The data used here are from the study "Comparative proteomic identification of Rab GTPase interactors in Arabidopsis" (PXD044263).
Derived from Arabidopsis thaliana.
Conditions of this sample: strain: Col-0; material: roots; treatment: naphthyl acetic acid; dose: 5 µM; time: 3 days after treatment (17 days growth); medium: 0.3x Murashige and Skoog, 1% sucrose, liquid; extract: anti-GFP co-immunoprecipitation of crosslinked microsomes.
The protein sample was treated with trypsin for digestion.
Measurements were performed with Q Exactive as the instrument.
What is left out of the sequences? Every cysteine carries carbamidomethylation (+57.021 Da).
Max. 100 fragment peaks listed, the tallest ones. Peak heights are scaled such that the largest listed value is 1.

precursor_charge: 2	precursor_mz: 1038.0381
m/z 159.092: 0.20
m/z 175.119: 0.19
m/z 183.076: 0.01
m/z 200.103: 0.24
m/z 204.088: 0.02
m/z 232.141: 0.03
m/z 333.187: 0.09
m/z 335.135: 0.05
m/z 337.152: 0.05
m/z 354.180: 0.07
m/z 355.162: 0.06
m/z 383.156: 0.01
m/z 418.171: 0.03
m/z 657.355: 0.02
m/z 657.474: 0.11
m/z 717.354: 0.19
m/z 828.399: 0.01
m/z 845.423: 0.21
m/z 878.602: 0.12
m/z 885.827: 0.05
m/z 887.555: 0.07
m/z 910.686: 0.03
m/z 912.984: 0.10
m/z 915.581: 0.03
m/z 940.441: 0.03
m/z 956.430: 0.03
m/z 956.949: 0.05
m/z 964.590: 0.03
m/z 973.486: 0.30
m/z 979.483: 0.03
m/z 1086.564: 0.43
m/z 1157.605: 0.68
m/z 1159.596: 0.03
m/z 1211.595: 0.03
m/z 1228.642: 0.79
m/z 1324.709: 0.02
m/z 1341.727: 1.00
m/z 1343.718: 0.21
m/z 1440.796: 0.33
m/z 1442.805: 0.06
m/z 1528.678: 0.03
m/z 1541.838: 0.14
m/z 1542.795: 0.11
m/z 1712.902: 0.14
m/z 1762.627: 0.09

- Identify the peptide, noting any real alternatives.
  1) AQYGNTVLAALQQQQQTGR | confident, 99%

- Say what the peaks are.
  y1 175.119; b2-NH3 183.076; b2 200.103; y2 232.141; y3 333.187; YGN internal 335.135; y7-NH3 828.399; y7 845.423; y8 973.486; y9 1086.564; y10 1157.605; y11 1228.642; y12-NH3 1324.709; y12 1341.727; y13 1440.796; y14 1541.838; y16 1712.902